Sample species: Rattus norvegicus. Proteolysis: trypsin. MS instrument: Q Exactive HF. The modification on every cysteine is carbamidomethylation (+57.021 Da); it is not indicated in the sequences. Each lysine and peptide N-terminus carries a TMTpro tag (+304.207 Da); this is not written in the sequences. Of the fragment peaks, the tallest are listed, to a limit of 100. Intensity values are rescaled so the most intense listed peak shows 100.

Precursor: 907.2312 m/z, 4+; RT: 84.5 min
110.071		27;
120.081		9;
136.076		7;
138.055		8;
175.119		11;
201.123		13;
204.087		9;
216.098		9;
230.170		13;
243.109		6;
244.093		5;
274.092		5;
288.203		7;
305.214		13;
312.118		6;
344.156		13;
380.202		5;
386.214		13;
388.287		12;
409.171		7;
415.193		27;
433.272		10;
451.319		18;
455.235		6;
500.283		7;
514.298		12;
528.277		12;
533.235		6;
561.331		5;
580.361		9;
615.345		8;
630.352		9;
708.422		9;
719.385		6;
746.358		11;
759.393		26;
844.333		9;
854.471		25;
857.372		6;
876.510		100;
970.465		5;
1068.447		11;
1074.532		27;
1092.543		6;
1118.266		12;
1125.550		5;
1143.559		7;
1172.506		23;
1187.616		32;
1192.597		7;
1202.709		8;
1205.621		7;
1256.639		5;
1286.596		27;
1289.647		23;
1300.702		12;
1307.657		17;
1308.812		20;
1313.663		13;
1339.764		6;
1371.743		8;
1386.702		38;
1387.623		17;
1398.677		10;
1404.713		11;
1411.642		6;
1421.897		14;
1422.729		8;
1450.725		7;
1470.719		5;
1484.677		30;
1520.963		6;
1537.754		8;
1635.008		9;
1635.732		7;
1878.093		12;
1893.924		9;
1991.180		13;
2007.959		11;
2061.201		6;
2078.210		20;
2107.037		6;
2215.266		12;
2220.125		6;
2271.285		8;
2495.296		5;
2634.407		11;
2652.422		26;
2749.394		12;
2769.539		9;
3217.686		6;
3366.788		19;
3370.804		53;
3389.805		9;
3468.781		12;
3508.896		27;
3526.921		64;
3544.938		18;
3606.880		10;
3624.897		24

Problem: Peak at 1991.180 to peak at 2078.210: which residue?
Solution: A residue mass of 87.032, that of serine (S), matches the observed gap of 87.030.

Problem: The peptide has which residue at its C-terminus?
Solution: Lysine, K.

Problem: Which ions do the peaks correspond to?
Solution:
mz,ion
451.32,y1 +K
580.36,y2 +E
708.42,y3 +Q
876.51,y5 +PA
1308.81,y6 +K
1421.90,y7 +L
1520.96,y8 +V
1635.01,y9 +N
1878.09,y11 +NE
1991.18,y12 +L
2078.21,y13 +S
2215.27,y14 +H
2769.54,y20
433.27,b1 +Q
561.33,b2 +Q
857.37,b4 +S(+79.97)E
1411.64,b10
1635.73,b12 +HS
630.35,b3-H3PO4
759.39,b4-H3PO4
1143.56,b8-H3PO4
1256.64,b9-H3PO4
1313.66,b10-H3PO4
1450.73,b11-H3PO4
1537.75,b12-H3PO4
1893.92,b15-H3PO4
2007.96,b16-H3PO4
2107.04,b17-H3PO4
2220.13,b18-H3PO4
2652.42,b19-H3PO4
110.07,imm. H
305.21,tag ion

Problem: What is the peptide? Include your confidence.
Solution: QQS(+79.97)EPASELGHSLNENVLKPAQEK
Estimated confidence: confident, 99%

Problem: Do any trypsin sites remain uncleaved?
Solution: No.